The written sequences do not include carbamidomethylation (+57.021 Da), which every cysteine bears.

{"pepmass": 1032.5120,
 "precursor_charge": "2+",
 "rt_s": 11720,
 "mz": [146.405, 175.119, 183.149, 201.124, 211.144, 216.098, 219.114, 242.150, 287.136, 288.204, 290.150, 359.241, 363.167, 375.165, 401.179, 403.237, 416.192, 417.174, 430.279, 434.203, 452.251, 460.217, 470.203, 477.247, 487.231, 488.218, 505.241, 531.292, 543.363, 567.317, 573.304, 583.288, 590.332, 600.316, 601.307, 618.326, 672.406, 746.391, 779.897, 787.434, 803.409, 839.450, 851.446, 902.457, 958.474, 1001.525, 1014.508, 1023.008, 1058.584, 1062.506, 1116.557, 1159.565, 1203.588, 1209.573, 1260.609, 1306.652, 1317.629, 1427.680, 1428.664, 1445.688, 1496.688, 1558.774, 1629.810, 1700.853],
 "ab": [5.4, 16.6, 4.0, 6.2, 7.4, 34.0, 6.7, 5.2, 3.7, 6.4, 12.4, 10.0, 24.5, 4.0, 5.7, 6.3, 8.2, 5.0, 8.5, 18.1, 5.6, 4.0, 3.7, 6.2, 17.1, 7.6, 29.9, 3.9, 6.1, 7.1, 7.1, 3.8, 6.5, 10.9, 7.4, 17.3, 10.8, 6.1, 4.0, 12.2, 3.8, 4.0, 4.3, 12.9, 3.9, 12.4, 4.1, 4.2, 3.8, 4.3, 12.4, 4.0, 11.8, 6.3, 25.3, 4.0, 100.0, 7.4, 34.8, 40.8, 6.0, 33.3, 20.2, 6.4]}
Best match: SQFAALEGGSDVDDELAALR
Certainty: good, 90%
Next best: none
Chemical formula: C87H138N24O34; Calculated mass: 2062.9807 Da; Precursor error: +13.9 ppm; Intensity explained: 66%; Measured neutral mass: 2063.009 Da; Cleavage: one end was not made by the enzyme; Order not shown by the fragments: S1-Q2
Fragment annotation:
y1	175.119
y2	288.204
y3	359.241
y4	430.279
y5	543.363
y6	672.406
y7	787.434
y8	902.457
y9	1001.525
y10	1116.557
y11	1203.588
y12	1260.609
y13	1317.629
b2	216.098
b3	363.167
b4	434.203
b5	505.241
b6	618.326
y14-H2O	1428.664
b4-H2O	416.192
b4-NH3	417.174
b5-H2O	487.231
b5-NH3	488.218
b6-H2O	600.316
a5	477.247
a6	590.332
int. FA	219.114
int. FAA	290.150
int. FAAL	403.237

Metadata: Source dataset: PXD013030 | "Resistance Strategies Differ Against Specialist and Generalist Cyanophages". Sample conditions: organism: Synechococcus; treatment: cyanophage infection. The peptides result from digestion with trypsin. Note that the data were acquired on Q Exactive with HCD fragmentation.